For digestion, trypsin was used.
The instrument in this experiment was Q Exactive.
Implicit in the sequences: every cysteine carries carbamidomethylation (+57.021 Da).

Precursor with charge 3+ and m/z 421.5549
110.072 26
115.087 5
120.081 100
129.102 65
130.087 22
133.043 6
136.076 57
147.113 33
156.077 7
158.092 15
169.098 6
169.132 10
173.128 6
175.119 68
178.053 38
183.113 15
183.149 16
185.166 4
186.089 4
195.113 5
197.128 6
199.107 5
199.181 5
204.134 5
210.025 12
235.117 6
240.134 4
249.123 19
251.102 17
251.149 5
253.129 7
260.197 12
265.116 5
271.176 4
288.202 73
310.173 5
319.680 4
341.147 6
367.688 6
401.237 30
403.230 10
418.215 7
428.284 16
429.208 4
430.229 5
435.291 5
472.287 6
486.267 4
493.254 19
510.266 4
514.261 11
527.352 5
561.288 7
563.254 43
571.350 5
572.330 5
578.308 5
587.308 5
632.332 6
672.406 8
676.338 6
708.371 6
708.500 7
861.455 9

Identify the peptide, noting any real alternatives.
KKDSQICDLR
P(correct): 99%

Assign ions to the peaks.
129.10 (b2++) | 133.04 (immonium C(cam)) | 158.09 (y1-NH3) | 175.12 (y1) | 271.18 (y2-NH3) | 288.20 (y2) | 403.23 (y3) | 563.25 (y4) | 587.31 (b5) | 676.34 (y5)

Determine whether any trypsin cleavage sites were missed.
2, on the C-terminal side of K1 and K2.